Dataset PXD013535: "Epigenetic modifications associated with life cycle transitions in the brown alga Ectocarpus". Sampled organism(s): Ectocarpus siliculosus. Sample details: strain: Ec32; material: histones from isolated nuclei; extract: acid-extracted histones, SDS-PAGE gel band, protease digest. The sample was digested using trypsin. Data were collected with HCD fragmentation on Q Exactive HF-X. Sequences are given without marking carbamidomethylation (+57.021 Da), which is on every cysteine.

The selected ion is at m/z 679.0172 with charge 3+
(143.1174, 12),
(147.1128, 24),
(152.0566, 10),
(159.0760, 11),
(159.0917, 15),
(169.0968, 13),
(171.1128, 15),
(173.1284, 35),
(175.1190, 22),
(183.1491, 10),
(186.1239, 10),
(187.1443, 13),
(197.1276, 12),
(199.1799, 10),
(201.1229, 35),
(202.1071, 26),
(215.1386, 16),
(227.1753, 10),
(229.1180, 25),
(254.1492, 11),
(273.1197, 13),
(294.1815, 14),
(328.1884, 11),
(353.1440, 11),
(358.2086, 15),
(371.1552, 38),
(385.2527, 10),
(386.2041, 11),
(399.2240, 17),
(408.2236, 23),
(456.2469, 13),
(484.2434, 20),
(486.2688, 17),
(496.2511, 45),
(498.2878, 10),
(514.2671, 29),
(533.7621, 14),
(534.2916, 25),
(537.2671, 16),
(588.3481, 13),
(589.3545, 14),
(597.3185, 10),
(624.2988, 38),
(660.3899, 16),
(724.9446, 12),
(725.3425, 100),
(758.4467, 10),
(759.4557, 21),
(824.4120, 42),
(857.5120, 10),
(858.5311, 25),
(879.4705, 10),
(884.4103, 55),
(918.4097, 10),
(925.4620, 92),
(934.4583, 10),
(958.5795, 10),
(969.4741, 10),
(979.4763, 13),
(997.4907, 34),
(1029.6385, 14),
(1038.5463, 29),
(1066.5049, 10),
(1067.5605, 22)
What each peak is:
y1 +K 147.11
y2 +F 294.18
y3 +N 408.22
y4 +E 537.27
y5 +S 624.30
y6 +T 725.34
y7 +V 824.41
y8 +T 925.46
y9 +I 1038.55
b2 +TG 159.08
b4 +GG 273.12
b5 +L 386.20
b7 +GA 514.27
b11 884.41
b12 +I 997.49
b7-H2O 496.25
b12-H2O 979.48
a5 358.21
a7 486.27
int GL-CO 143.12
int AP 169.10
int GL 171.11
int TV-CO 173.13
int IT-CO 187.14
int IT-H2O 197.13
int II-CO 199.18
int TV 201.12
int IT 215.14
int II 227.18
int PASD 371.16
int PASDI 484.24
Top hit: TGGGLGAPASDIITVTSENFK
Confidence: 0.99
Chemical formula: C88H143N23O32
Mass error: +1.4 ppm
Intensity explained: 64%
Source protein: Thioredoxin family protein (Esi_0030_0031, D8LKF4)
Protein positions: 66-86
Organism: Ectocarpus siliculosus
Residues whose order the peaks leave open: T1-G2, G6-A7, P8-D11
Another precursor seems to contribute: EVVAVVVAGVIGSR, charge 2, m/z 677.91; its peaks: y1 175.12, b2 229.12, b3 328.19, b4 399.22, y6 588.35, y8 758.45